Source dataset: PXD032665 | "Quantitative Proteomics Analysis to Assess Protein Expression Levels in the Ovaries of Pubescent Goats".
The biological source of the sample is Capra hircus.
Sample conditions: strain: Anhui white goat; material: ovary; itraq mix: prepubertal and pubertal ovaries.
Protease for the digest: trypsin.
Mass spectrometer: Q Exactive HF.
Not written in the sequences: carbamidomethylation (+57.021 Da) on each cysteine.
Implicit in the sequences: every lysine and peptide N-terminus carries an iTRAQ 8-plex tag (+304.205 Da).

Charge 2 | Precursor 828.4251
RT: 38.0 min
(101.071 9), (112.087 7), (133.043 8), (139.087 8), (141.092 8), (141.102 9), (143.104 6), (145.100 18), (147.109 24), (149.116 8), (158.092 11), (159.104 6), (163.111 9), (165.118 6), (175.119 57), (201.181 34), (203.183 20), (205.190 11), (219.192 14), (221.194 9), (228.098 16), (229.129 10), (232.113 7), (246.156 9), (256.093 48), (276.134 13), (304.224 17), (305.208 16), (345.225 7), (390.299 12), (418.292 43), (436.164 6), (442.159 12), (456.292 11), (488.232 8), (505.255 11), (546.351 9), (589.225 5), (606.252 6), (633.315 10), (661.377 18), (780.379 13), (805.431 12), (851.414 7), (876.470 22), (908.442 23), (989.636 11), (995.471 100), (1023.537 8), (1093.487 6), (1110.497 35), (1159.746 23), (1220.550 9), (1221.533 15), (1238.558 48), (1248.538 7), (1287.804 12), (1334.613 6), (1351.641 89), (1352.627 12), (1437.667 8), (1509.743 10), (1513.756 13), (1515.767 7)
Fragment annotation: y1 +R 175.119, y2 +A 246.156, y3 +V 345.225, y4 +C 505.255, y5 +Q 633.315, y6 +F 780.379, y7 +A 851.414, y8 +G 908.442, y9 +S 995.471, y10 +D 1110.497, y11 +Q 1238.558, b1 +L 418.292, b2 +Q 546.351, b3 +D 661.377, b5 +SG 805.431, b6 +A 876.470, b7 +F 1023.537, y1-NH3 158.092, y2-NH3 229.129, y4-NH3 488.232, y10-NH3 1093.487, y11-H2O 1220.550, y11-NH3 1221.533, a1 390.299, int(FQ) 276.134, int(FQC) 436.164, immonium Q 101.071, immonium R-NH3 112.087, immonium C(cam) 133.043
Candidate: LQDSGAFQCVAR [near certain, 99%]
Elemental formula: C63[13C]7H114N21[15N]O22S | Theoretical neutral mass: 1654.8404 Da | Bonds covered: 11 of 11 | Protein: Inactive tyrosine-protein kinase 7 (PTK7, A0A452FAW0)